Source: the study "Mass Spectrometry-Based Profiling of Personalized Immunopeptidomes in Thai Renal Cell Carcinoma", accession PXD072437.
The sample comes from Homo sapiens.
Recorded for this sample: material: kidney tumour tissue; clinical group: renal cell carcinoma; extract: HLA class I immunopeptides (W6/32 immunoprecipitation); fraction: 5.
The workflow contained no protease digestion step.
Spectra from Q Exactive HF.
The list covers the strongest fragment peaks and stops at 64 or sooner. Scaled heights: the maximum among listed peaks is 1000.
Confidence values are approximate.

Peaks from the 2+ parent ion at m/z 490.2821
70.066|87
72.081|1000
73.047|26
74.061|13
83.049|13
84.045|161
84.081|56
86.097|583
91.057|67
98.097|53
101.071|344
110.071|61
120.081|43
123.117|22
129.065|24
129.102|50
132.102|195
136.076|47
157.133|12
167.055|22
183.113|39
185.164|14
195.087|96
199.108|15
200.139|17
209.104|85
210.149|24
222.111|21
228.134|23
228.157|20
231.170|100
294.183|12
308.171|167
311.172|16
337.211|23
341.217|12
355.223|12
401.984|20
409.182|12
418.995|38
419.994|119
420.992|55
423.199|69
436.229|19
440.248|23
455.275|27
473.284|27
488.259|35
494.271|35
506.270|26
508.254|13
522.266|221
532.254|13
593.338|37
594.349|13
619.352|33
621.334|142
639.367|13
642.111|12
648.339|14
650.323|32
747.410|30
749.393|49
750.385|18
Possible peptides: {"GHIDVVQVL": "confident"}
Chemical formula: C44H74N12O13
Theoretical neutral mass: 978.5498 Da
Share of listed intensity explained: 71%
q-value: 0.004
Protein: Ankyrin repeat domain-containing protein 50 (ANKRD50, Q9ULJ7)
Species: Homo sapiens
Stretches of unproven order: G1-H2
Fragment annotation:
- y(1)+, 132.10
- y(2)+, 231.17
- b(2)+, 195.09
- b(3)+, 308.17
- b(4)+, 423.20
- b(5)+, 522.27
- b(6)+, 621.33
- b(6)++, 311.17
- b(7)+, 749.39
- y(3)-H2O+, 341.22
- a(5)+, 494.27
- a(6)+, 593.34
- VQ-CO internal, 200.14
- VQ internal, 228.13
- immonium V, 72.08
- immonium Q-NH3, 84.05
- immonium L/I, 86.10
- immonium Q, 101.07
- immonium H, 110.07